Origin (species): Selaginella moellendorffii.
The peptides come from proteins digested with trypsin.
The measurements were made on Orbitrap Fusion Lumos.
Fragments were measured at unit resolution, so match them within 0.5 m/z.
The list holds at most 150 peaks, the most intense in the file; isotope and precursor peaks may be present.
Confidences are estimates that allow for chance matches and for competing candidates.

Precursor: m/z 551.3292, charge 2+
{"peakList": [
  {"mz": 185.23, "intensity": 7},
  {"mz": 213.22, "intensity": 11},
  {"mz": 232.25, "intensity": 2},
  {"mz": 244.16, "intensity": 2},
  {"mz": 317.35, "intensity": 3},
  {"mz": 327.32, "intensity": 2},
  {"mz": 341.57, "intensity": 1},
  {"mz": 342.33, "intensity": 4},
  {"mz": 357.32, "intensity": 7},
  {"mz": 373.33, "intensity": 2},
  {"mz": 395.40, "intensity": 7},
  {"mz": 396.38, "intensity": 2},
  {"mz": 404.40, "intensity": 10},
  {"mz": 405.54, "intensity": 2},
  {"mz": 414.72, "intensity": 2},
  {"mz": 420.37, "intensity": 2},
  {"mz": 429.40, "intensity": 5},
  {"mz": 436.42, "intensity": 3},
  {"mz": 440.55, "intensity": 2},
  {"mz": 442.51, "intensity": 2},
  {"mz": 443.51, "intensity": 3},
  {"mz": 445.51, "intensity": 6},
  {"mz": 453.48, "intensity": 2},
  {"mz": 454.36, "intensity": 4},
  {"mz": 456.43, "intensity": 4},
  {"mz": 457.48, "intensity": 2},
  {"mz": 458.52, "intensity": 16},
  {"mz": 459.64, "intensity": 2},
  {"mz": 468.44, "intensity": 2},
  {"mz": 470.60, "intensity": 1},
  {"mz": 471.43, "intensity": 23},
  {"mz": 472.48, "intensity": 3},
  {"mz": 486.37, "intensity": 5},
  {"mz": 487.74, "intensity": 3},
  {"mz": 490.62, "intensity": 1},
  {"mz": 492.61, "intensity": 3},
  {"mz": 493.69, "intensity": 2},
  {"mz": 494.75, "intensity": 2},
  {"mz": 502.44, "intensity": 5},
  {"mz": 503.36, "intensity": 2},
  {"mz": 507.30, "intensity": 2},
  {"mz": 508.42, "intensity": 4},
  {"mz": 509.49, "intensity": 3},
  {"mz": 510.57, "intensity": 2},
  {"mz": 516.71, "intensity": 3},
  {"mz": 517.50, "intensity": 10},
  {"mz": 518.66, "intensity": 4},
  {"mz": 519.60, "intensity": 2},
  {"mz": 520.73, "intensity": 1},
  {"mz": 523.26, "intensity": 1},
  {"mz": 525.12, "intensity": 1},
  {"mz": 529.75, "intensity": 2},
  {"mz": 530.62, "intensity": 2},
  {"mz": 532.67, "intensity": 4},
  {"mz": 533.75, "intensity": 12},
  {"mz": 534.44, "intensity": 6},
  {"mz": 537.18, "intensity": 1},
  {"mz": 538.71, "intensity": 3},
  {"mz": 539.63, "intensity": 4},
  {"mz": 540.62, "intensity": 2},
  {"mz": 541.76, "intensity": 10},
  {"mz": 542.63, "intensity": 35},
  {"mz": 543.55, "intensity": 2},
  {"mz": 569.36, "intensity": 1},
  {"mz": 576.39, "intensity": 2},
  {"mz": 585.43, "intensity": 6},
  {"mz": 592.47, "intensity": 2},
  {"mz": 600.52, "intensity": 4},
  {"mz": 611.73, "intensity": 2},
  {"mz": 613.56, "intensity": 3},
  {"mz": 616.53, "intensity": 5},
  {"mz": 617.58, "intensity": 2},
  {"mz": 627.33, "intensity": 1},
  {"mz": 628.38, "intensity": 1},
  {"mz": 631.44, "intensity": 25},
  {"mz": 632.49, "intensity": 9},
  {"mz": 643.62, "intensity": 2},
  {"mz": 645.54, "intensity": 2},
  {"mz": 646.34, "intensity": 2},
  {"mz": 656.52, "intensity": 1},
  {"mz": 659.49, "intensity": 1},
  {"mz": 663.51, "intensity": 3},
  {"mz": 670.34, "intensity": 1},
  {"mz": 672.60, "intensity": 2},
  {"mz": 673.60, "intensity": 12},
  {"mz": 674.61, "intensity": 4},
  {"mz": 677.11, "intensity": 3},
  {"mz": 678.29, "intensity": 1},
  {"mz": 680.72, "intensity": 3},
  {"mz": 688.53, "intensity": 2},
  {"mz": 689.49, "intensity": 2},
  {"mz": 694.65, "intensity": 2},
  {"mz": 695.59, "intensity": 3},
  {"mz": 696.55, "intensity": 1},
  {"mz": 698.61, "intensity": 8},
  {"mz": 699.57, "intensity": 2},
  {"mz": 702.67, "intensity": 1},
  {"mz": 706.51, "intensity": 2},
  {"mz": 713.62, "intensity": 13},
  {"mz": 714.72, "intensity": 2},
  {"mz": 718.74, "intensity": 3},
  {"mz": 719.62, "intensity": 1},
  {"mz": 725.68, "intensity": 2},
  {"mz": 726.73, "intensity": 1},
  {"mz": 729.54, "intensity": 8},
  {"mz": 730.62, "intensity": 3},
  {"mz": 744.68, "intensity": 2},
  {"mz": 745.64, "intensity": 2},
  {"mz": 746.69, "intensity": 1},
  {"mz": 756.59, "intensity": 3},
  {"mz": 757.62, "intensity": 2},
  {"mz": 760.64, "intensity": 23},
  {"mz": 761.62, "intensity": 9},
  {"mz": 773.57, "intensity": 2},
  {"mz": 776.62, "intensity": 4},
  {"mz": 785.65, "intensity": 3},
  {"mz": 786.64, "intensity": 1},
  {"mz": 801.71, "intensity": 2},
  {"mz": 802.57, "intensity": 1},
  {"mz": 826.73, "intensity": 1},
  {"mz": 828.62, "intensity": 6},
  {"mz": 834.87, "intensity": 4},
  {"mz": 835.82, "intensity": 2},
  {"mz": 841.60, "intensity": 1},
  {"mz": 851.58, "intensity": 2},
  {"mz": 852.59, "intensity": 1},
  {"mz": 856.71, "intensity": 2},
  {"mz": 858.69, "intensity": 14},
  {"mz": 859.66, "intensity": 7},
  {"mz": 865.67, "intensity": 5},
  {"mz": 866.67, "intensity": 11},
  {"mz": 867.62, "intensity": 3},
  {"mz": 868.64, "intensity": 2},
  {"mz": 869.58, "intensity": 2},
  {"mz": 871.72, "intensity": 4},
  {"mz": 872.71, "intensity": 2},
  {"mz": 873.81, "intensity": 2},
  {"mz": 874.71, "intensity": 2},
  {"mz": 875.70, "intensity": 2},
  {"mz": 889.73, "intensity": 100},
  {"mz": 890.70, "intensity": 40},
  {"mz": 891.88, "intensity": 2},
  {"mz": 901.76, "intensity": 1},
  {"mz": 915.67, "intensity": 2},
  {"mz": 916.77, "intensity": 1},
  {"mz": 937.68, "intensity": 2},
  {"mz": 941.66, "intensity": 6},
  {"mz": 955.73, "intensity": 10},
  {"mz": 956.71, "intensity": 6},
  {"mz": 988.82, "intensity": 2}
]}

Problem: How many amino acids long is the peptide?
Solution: A total of 11 residues.

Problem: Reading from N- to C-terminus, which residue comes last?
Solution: Lysine, i.e. K.

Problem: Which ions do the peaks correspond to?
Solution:
- y3+ +AVK, 317.35
- y4+ +S, 404.40
- y5+ +L, 517.50
- y6+ +V, 616.53
- y7+ +G, 673.60
- y8+ +S, 760.64
- y9+ +E, 889.73
- y10+ +V, 988.82
- b2+ +LV, 213.22
- b3+ +E, 342.33
- b4+ +S, 429.40
- b5+ +G, 486.37
- b6+ +V, 585.43
- b7+ +L, 698.61
- b8+ +S, 785.65
- b9+ +A, 856.71
- b10+ +V, 955.73
- y9-H2O+, 871.72
- a2+, 185.23
- p-H2O++, 542.63
- y4+ isotope, 405.54
- y5+ isotope, 518.66
- y6+ isotope, 617.58
- y7+ isotope, 674.61
- b7+ isotope, 699.57
- y8+ isotope, 761.62
- b8+ isotope, 786.64
- y9-H2O+ isotope, 872.71
- y9+ isotope, 890.70
- b10+ isotope, 956.71

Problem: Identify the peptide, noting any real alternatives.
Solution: LVESGVLSAVK
Certainty: confident, 99%
Other possibilities: n/a